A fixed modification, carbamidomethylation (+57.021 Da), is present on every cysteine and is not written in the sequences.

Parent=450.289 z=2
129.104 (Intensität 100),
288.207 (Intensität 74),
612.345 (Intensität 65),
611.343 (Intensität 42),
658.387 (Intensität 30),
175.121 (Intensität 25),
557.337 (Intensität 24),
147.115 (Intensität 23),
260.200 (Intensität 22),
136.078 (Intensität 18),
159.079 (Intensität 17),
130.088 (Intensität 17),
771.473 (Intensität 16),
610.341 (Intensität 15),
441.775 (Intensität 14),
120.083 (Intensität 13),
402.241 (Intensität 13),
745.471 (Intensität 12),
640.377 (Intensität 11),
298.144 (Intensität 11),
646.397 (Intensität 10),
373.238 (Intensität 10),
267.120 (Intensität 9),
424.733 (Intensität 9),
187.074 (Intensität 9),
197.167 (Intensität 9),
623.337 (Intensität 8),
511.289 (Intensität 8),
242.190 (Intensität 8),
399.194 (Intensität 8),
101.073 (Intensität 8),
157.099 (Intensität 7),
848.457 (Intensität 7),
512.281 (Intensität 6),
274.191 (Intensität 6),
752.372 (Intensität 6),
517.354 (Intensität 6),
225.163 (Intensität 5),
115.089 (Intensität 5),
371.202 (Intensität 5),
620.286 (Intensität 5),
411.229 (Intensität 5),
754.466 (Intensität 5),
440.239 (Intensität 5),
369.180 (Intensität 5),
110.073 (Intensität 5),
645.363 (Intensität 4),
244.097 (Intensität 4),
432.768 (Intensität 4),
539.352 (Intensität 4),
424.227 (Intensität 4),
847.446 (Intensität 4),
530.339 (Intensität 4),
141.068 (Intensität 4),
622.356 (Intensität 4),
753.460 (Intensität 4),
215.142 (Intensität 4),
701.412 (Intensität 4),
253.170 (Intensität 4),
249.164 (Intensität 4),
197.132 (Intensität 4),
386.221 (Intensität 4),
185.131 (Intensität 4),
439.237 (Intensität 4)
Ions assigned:
y1-H2O 129.104
y6 658.387
y5 557.337
y1 147.115
y2 260.200
y1-NH3 130.088
y7 771.473
prec-NH3²⁺ 441.775
b6 640.377
internal PAE 298.144
b2 242.190
internal TPAE 399.194
b2-NH3 225.163
internal PAEI 411.229
b7 753.460
Suggested sequence: KLTPAEIK
P(correct): 0.99
Other contenders: none
Modifications: none | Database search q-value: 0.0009 | Organism: Brochothrix thermosphacta | Residues whose order the peaks leave open: P4-E6

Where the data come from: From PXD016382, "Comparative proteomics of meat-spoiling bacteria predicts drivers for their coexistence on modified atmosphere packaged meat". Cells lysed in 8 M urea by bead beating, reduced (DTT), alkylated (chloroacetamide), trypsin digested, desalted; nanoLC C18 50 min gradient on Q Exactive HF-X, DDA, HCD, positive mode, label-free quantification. Conditions of this sample: material: bacterial cells; medium: meat simulation medium; time: exponential growth phase. Digest: trypsin. The spectra come from Q Exactive HF-X, and fragmentation was by HCD.